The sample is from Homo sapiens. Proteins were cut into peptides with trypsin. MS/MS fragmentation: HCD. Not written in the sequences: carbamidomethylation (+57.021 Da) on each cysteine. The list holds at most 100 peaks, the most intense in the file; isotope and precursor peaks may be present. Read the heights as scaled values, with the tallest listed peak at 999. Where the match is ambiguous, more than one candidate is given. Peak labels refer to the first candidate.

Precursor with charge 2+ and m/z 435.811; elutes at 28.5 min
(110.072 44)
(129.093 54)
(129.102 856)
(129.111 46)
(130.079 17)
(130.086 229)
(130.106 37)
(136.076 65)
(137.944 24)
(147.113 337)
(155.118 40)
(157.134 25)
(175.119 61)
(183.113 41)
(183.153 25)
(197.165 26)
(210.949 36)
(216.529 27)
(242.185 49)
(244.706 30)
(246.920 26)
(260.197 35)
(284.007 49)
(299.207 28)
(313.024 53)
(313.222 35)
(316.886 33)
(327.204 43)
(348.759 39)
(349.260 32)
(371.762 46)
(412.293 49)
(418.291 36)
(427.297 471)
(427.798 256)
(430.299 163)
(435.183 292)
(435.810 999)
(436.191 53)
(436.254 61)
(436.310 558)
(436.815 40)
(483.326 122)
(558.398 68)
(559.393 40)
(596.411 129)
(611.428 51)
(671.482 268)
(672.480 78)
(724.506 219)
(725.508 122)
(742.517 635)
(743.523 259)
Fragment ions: y1 +K = 147.113, y2 +L = 260.197, y4 +GL = 430.299, y5 +K = 558.398, y6 +L = 671.482, y7 +A = 742.517, y7(2+) = 371.762, b3 +KAL = 313.222, b6 +KGL = 611.428, b7 +L = 724.506, y1-H2O = 129.102, y1-NH3 = 130.086, y2-H2O = 242.185, y4-H2O = 412.293, b2-NH3 = 183.113, parent-NH3(2+) = 427.297, parent(2+) = 435.810, internal LKG = 299.207, parent-NH3(2+) isotope = 427.798, parent(2+) isotope = 436.310, parent(2+) 2nd isotope = 436.815, y6 isotope = 672.480, b7 isotope = 725.508, y7 isotope = 743.523
Ranked matches:
* KALKGLLK [0.99]
Calculated mass: 869.6062 Da
Intensity explained: 79%
Bonds covered: 6 of 7
Protein match: Probable E3 ubiquitin-protein ligase DTX3 (DTX3, Q8N9I9)
Species: Homo sapiens
Precursor neutral mass: 869.607 Da